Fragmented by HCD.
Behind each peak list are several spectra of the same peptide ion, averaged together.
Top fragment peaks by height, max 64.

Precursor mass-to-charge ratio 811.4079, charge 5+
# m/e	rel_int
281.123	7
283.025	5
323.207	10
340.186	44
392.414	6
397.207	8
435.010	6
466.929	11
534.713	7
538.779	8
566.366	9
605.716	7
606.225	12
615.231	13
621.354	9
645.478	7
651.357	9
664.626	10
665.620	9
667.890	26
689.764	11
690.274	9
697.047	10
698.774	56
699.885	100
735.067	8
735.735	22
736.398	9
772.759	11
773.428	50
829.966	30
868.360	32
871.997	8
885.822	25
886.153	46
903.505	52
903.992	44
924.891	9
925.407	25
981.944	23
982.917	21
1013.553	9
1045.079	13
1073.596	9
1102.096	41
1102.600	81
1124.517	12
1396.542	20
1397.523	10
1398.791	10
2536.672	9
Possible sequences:
1. SCDKTHTC(cam)PPCPAPELLGGPSVFLFPPKPKDTLM(ox)ISR, probability 90%
Calculated monoisotopic mass: 4052.0032 Da
Matched intensity: 66%
Stretches of unproven order: S1-A13, P14-L16, P20-V22, P27-K28, P29-D31, T32-R37
Annotated peaks: 699.885 y12++ | 1102.600 y20++ isotope | 903.505 y15++ | 773.428 y13++ | 886.153 y24+++ isotope | 903.992 y15++ isotope | 340.186 int(PEL) | 1102.096 y20++ | 829.966 y14++ | 667.890 y12-CH4SO++ | 885.822 y24+++ | 982.917 b19++ | 1045.079 y18++ | 1124.517 b22++ | 772.759 y21+++ | 466.929 y12+++ | 323.207 int(PPK) | 1398.791 y12+ | 697.047 y18+++ | 651.357 y11++ | 736.398 y6+ | 1073.596 y19++ | 621.354 int(PAPELL) | 538.779 y9++ | 735.067 y20+++